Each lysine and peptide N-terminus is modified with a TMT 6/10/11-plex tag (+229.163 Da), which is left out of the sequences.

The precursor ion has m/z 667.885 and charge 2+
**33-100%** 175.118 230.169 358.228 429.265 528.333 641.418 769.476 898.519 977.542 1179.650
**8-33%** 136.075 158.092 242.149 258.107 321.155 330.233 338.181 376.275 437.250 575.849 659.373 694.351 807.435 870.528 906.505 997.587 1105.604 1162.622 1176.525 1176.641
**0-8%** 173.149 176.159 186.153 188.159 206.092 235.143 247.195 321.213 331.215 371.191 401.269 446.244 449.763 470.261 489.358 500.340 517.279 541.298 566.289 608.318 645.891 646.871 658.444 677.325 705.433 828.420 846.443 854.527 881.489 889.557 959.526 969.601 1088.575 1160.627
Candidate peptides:
- QAVLQEVYR 99%
Mods: only the fixed ones; Chemical formula: C57[13C]4H100N15[15N]O17; Explained intensity: 69%; Precursor neutral mass: 1333.755 Da
Fragment ions:
| m/z | ion |
|---|---|
| 230.169 | whole tag |
| 898.519 | b6 |
| 528.333 | b3 |
| 977.542 | y8 |
| 175.118 | y1 |
| 358.228 | b1 |
| 641.418 | b4 |
| 769.476 | b5 |
| 429.265 | b2 |
| 437.250 | y3 |
| 997.587 | b7 |
| 906.505 | y7 |
| 321.155 | y2-NH3 |
| 807.435 | y6 |
| 659.373 | prec-NH3++ |
| 136.075 | Y immonium |
| 330.233 | a1 |
| 870.528 | a6 |
| 338.181 | y2 |
| 242.149 | internal LQ |
| 258.107 | internal QE |
| 694.351 | y5 |
| 158.092 | y1-NH3 |
| 500.340 | a3 |
| 371.191 | internal LQE |
| 959.526 | y8-H2O |
| 401.269 | a2 |
| 470.261 | internal VLQE |
| 677.325 | y5-NH3 |
| 881.489 | b6-NH3 |
| 566.289 | y4 |

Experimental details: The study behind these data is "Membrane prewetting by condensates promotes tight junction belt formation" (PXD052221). The sample originates from Canis lupus familiaris. Sample details: strain: MDCK-II. Protease for the digest: trypsin. Instrument for these spectra: Orbitrap Fusion Lumos.